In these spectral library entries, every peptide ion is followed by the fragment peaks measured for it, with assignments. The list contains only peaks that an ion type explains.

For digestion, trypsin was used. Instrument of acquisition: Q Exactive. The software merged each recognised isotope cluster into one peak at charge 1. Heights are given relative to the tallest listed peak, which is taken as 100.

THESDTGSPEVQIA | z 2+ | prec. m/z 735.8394
1) 815.313 Th, 100 b8
2) 1041.406 Th, 88 b10
3) 227.103 Th, 78 internal PE
4) 797.301 Th, 70 b8-H2O
5) 239.113 Th, 52 b2
6) 203.138 Th, 49 y2
7) 228.133 Th, 43 internal VQ
8) 454.229 Th, 40 internal PEVQ
9) 101.071 Th, 31 imm(Q)
10) 199.107 Th, 30 internal PE-CO
11) 341.218 Th, 29 internal VQI
12) 326.169 Th, 23 internal PEV
13) 368.155 Th, 22 b3
14) 1140.465 Th, 20 b11
15) 200.139 Th, 18 internal VQ-CO
16) 1268.517 Th, 16 b12
17) 313.186 Th, 16 y3-H2O
18) 447.677 Th, 14 b9-H2O++
19) 521.203 Th, 11 b10++
20) 561.734 Th, 9 b11-H2O++
21) 728.277 Th, 8 b7
22) 110.071 Th, 8 imm(H)
23) 671.260 Th, 7 b6
24) 512.201 Th, 7 b10-H2O++
ID confidence: 99%

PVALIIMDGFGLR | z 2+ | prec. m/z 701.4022
1) 120.081 Th, 100 imm(F)
2) 268.165 Th, 87 b3
3) 381.249 Th, 54 b4
4) 169.134 Th, 50 a2
5) 197.128 Th, 46 b2
6) 908.460 Th, 27 y8
7) 549.311 Th, 27 y5
8) 175.119 Th, 20 y1
9) 353.254 Th, 20 a4
10) 494.329 Th, 17 b5
11) 1021.549 Th, 17 y9
12) 240.170 Th, 15 a3
13) 1205.651 Th, 15 y11
14) 795.374 Th, 10 y7
15) 158.092 Th, 7 y1-NH3
ID confidence: 99%